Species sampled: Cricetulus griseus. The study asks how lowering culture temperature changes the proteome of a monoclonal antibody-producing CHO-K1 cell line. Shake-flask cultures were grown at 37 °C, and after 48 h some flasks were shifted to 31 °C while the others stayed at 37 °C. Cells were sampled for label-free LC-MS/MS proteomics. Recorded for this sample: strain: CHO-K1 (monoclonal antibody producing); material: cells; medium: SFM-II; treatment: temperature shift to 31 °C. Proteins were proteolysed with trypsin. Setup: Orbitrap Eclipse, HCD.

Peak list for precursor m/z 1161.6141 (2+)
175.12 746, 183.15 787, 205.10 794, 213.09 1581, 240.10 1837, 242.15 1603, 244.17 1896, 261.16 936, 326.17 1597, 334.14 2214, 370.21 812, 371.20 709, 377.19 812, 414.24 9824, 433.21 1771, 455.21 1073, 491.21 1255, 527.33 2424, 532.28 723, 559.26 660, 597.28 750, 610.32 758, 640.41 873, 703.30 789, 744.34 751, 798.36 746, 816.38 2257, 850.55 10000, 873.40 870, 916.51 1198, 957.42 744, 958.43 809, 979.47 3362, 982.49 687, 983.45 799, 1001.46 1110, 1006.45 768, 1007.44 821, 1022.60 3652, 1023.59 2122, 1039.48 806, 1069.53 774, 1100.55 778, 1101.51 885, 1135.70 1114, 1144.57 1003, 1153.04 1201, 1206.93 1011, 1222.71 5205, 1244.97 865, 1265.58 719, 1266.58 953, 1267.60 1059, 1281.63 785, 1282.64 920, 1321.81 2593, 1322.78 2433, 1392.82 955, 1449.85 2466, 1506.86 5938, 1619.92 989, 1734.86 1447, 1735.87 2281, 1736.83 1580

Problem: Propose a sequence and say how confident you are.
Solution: LFDDPDLGGAVSLGDPLLLPAAR
Match probability: 0.99
Alternative assignments: none close

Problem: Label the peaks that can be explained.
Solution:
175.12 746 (y1), 183.15 787 (n/a), 205.10 794 (n/a), 213.09 1581 (internal-DP), 240.10 1837 (n/a), 242.15 1603 (n/a), 244.17 1896 (n/a), 261.16 936 (b2), 326.17 1597 (internal-PDL), 334.14 2214 (n/a), 370.21 812 (n/a), 371.20 709 (n/a), 377.19 812 (n/a), 414.24 9824 (y4), 433.21 1771 (n/a), 455.21 1073 (n/a), 491.21 1255 (b4), 527.33 2424 (y5), 532.28 723 (n/a), 559.26 660 (n/a), 597.28 750 (n/a), 610.32 758 (n/a), 640.41 873 (y6), 703.30 789 (b6), 744.34 751 (n/a), 798.36 746 (b7-H2O), 816.38 2257 (b7), 850.55 10000 (y8), 873.40 870 (b8), 916.51 1198 (y19(2+)), 957.42 744 (n/a), 958.43 809 (n/a), 979.47 3362 (n/a), 982.49 687 (n/a), 983.45 799 (b10-H2O), 1001.46 1110 (b10), 1006.45 768 (n/a), 1007.44 821 (n/a), 1022.60 3652 (y10), 1023.59 2122 (n/a), 1039.48 806 (n/a), 1069.53 774 (n/a), 1100.55 778 (n/a), 1101.51 885 (n/a), 1135.70 1114 (y11), 1144.57 1003 (n/a), 1153.04 1201 (n/a), 1206.93 1011 (n/a), 1222.71 5205 (y12), 1244.97 865 (n/a), 1265.58 719 (n/a), 1266.58 953 (n/a), 1267.60 1059 (n/a), 1281.63 785 (n/a), 1282.64 920 (b13-H2O), 1321.81 2593 (y13), 1322.78 2433 (n/a), 1392.82 955 (y14), 1449.85 2466 (y15), 1506.86 5938 (y16), 1619.92 989 (y17), 1734.86 1447 (n/a), 1735.87 2281 (n/a), 1736.83 1580 (n/a)

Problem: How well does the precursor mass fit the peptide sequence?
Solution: A theoretical m/z of 1161.6206 puts the error at -5.6 ppm.

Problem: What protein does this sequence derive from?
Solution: HCLS1-binding protein 3 (Hs1bp3, G3HDI8), residues 264 to 286.

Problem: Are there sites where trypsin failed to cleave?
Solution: None.

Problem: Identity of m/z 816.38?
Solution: The peak at m/z 816.38 comes from b7, that is, the first 7 residues (LFDDPDL), charge 1+.